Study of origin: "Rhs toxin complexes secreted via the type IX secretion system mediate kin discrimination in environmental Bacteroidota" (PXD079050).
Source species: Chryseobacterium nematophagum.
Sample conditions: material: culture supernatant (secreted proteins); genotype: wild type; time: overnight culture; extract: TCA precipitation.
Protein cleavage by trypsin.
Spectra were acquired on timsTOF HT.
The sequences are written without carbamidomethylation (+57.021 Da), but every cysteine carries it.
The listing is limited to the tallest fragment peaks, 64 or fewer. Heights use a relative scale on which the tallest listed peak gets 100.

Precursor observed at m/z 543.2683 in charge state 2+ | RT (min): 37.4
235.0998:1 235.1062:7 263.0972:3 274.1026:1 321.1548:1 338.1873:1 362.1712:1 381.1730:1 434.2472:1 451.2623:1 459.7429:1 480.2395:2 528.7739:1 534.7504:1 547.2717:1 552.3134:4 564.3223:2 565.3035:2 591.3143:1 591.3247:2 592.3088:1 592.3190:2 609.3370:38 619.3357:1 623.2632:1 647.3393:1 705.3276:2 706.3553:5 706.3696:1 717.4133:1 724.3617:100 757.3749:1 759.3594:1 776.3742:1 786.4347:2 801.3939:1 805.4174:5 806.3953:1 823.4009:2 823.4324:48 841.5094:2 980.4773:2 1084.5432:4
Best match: DFVDGTLYR
Posterior probability: 99%
Alternatives: none
PTMs: none
Calculated mass: 1084.5189 Da
Precursor mass error: +2.9 ppm
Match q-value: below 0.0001
Protein: Uncharacterized protein (D1632_14965, A0A3M7LBG2)
Residues: 573-581
Observed mass: 1084.522 Da
Residues whose order the peaks leave open: D1-F2, L7-R9
Identified fragments:
235.0998 1 none
235.1062 7 a(2)
263.0972 3 none
274.1026 1 int(DGT)
321.1548 1 y(2)-NH3
338.1873 1 none
362.1712 1 b(3)
381.1730 1 none
434.2472 1 none
451.2623 1 y(3)
459.7429 1 none
480.2395 2 none
528.7739 1 none
534.7504 1 prec-NH3²⁺
547.2717 1 none
552.3134 4 y(4)
564.3223 2 none
565.3035 2 none
591.3143 1 none
591.3247 2 y(5)-H2O
592.3088 1 y(5)-NH3
592.3190 2 none
609.3370 38 y(5)
619.3357 1 none
623.2632 1 none
647.3393 1 none
705.3276 2 none
706.3553 5 y(6)-H2O
706.3696 1 none
717.4133 1 none
724.3617 100 y(6)
757.3749 1 none
759.3594 1 none
776.3742 1 none
786.4347 2 none
801.3939 1 none
805.4174 5 y(7)-H2O
806.3953 1 none
823.4009 2 none
823.4324 48 y(7)
841.5094 2 none
980.4773 2 none
1084.5432 4 none